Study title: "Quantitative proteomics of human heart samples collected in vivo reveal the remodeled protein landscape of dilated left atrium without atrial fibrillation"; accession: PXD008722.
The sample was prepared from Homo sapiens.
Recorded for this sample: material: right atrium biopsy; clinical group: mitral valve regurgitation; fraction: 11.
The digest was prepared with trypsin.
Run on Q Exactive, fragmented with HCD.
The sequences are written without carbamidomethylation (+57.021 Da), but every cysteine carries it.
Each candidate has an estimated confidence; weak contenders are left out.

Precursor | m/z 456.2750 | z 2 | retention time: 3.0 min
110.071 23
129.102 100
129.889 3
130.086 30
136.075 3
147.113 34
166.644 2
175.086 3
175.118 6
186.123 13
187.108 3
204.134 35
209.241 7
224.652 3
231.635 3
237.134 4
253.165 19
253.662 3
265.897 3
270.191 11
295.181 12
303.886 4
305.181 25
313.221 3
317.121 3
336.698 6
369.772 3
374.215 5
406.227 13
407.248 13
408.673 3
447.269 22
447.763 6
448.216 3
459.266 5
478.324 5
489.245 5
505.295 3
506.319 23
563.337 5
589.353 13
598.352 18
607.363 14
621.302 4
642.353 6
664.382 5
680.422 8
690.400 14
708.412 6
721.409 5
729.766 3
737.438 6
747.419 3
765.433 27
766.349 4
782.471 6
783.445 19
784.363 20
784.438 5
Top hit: LRHVTTGK
Confidence in the match: 99%
Error: +0.7 ppm
Bond coverage: 6 of 7
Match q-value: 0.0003
Species: Homo sapiens
Measured neutral mass: 910.535 Da
Peak labels: 110.071 (imm(H)) | 129.102 (y1-H2O) | 130.086 (y1-NH3) | 147.113 (y1) | 186.123 (y2-H2O) | 187.108 (y2-NH3) | 204.134 (y2) | 237.134 (int. HV) | 253.165 (b2-NH3) | 253.662 (b4(2+)) | 270.191 (b2) | 295.181 (b5-H2O(2+)) | 305.181 (y3) | 374.215 (b7-H2O(2+)) | 406.227 (y4) | 407.248 (b3) | 447.269 (precursor-H2O(2+)) | 447.763 (precursor-NH3(2+)) | 478.324 (a4) | 505.295 (y5) | 506.319 (b4) | 589.353 (b5-H2O) | 607.363 (b5) | 642.353 (y6) | 680.422 (a6) | 690.400 (b6-H2O) | 708.412 (b6) | 737.438 (a7) | 747.419 (b7-H2O) | 765.433 (b7)